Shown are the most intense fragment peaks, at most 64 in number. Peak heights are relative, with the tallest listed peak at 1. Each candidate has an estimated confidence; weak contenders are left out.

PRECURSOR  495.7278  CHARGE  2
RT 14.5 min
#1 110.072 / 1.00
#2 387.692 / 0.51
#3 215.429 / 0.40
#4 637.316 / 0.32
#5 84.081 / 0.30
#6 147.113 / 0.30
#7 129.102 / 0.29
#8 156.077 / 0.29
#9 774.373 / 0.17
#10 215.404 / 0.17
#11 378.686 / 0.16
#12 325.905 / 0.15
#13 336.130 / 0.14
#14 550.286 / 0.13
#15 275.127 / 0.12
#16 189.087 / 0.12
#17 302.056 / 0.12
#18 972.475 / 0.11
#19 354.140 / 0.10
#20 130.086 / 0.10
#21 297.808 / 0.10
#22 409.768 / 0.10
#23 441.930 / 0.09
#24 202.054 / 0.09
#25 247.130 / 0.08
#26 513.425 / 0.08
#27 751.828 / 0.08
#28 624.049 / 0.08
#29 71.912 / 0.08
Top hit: SEHSGGTSTK
Certainty: 99%
Alternative assignments: none close
Precursor mass error: -0.4 ppm
Protein: Protein kinase C binding protein 1 (Zmynd8, Q80Y82)
Organism: Mus musculus
Precursor neutral mass: 989.441 Da
Order not fixed by the main ion series: S1-E2, G6-T9
Ion assignments:
84.081	imm. K-NH3
110.072	imm. H
129.102	y1-H2O+
130.086	y1-NH3+
147.113	y1+
189.087	a2+
247.130	y5++
336.130	b3-H2O+
354.140	b3+
378.686	y8-H2O++
387.692	y8++
550.286	y6+
637.316	y7+
774.373	y8+

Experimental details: Source organism: Mus musculus. Conditions of this sample: material: nuclear extract; extract: GFP-trap immunoprecipitate. Digestion protease: trypsin. Peptides were fragmented with HCD and the spectra were recorded on Q Exactive HF-X.